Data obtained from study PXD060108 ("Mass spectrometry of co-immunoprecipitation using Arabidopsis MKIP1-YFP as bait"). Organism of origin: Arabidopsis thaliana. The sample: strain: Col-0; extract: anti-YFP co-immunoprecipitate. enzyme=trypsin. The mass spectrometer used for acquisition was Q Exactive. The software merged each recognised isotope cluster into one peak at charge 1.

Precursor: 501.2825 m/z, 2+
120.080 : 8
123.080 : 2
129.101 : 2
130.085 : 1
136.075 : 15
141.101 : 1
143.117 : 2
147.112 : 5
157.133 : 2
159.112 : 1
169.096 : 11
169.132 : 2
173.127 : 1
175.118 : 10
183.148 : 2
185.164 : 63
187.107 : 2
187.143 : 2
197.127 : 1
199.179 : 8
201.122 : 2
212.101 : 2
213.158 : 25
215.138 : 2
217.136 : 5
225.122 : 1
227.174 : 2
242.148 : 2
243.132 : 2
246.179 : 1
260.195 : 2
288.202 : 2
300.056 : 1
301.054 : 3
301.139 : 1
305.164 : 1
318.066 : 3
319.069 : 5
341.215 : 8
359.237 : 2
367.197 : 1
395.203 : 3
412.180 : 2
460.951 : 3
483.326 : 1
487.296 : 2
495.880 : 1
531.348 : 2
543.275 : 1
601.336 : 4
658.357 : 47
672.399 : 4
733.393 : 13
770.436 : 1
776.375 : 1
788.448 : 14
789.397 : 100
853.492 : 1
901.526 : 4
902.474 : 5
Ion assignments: 175.12 is y1, 185.16 is a2, 213.16 is b2, 288.20 is y2, 359.24 is y3, 395.20 is y7++, 487.30 is y4, 601.34 is y5, 658.36 is y6, 789.40 is y7, 902.47 is y8
Leading candidate: VIMGNQALR (0.99)
Modifications: none; Molecular formula: C42H76N14O12S; Error: +1.7 ppm; Explained intensity: 62%; Bond coverage: 8 of 8; Order taken from the database: none